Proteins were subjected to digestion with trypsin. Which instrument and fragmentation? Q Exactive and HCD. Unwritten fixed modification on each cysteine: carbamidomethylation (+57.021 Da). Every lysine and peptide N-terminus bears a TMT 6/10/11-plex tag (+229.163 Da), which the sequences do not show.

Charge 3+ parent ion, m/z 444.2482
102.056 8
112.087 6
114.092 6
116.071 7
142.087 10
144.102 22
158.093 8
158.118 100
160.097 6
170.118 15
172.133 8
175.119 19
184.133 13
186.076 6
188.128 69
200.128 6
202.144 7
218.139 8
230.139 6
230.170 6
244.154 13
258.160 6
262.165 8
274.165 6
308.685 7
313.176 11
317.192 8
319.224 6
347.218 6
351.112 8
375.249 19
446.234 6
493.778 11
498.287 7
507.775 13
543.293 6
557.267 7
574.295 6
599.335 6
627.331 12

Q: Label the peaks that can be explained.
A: 102.056 (Imm-E), 112.087 (Imm-R-NH3), 158.093 (y1-NH3), 175.119 (y1), 230.170 (cleaved tag), 258.160 (b2++), 317.192 (y3), 446.234 (y4), 498.287 (b2-NH3), 507.775 (b6++), 543.293 (b7++), 557.267 (y5-NH3), 574.295 (y5), 627.331 (b3-NH3)

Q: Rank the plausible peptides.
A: ERELQEAAR
ID confidence: 0.98